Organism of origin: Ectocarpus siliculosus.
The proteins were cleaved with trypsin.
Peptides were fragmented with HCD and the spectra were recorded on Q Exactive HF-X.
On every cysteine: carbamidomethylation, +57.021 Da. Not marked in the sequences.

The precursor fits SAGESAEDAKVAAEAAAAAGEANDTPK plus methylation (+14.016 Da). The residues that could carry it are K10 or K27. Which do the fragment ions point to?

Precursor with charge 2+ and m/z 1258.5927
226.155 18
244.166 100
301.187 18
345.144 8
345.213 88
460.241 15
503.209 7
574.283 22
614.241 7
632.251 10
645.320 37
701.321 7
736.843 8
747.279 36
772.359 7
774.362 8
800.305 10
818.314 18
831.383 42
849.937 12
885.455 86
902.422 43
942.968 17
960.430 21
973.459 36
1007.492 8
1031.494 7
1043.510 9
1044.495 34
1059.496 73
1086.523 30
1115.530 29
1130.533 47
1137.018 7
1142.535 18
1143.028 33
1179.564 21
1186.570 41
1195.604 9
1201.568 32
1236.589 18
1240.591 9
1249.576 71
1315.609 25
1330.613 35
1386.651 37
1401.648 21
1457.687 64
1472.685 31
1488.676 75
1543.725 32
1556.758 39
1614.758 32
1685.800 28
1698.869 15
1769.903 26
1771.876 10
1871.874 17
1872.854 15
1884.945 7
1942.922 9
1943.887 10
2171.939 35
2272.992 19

Agreement with y2 at 244.166, y3 at 345.213 and b11 at 1059.496 is found for K10 but not for K27. The modification sits at K10, so the peptide is SAGESAEDAK(me)VAAEAAAAAGEANDTPK.

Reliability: 0.90
Interpreted peaks:
y2-H2O: 226.155
y2: 244.166
b4: 345.144
y3: 345.213
y4: 460.241
b6: 503.209
y5: 574.283
b7-H2O: 614.241
b7: 632.251
y6: 645.320
b16++: 736.843
b8: 747.279
b17++: 772.359
y7: 774.362
b9-H2O: 800.305
b9: 818.314
y8: 831.383
y18++: 849.937
y19++: 885.455
y9: 902.422
y20++: 942.968
b10: 960.430
y10: 973.459
y21++: 1007.492
a11: 1031.494
y11: 1044.495
b11: 1059.496
y23++: 1086.523
y12: 1115.530
b12: 1130.533
b25++: 1137.018
y24-NH3++: 1142.535
y24-NH3++ 13C: 1143.028
y25++: 1179.564
y13: 1186.570
b13: 1201.568
precursor-H2O++: 1249.576
y14: 1315.609
b14: 1330.613
y15: 1386.651
b15: 1401.648
y16: 1457.687
b16: 1472.685
b17: 1543.725
y17: 1556.758
b18: 1614.758
b19: 1685.800
y18: 1698.869
y19: 1769.903
b21: 1871.874
y20: 1884.945